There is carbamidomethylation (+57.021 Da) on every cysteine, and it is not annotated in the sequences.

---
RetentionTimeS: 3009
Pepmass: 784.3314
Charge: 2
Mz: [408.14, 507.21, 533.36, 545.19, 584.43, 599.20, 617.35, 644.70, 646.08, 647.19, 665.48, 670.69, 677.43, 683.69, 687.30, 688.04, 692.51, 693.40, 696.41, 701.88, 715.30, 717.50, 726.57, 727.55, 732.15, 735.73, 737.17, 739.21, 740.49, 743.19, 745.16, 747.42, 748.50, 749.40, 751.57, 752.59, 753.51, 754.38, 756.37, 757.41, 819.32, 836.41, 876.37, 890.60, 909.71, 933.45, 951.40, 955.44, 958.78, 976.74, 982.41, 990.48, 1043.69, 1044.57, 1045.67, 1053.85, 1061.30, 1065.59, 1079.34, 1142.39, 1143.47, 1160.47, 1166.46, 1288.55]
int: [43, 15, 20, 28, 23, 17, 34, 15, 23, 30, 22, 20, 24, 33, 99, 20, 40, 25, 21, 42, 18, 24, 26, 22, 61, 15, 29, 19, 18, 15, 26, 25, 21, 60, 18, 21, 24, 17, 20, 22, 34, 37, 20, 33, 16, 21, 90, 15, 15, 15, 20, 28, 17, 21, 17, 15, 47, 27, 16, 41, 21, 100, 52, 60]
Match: SADQSQDSGNAVQNF
Match probability: 99%
Chemical formula: C62H94N20O28
Theoretical neutral mass: 1566.6546 Da
Precursor error: -4.1 ppm
Intensity explained: 45%
Cleavages seen: 10 of 14
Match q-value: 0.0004
Peptide ends: one end was not made by the enzyme
Peak assignments: [(408.14, "y3"), (507.21, "y4"), (692.51, "y6"), (749.40, "y7"), (836.41, "y8"), (951.40, "y9"), (1079.34, "y10"), (1166.46, "y11"), (617.35, "b6"), (732.15, "b7"), (819.32, "b8"), (876.37, "b9"), (990.48, "b10"), (1061.30, "b11"), (1160.47, "b12"), (1288.55, "b13"), (933.45, "y9-H2O"), (599.20, "b6-H2O"), (715.30, "b7-NH3"), (1142.39, "b12-H2O")]

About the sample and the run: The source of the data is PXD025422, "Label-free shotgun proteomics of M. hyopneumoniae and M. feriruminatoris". Species listed for the study: Mesomycoplasma hyopneumoniae 232 and Mycoplasma feriruminatoris. Sample details: strain: 232; material: cells; medium: Hayflick medium without glucose with 0.5% sodium pyruvate; time: 48 h growth. For digestion, trypsin was used. Which instrument and fragmentation? LTQ Orbitrap Velos and CID. MS2 resolution: low (0.5 m/z tolerance).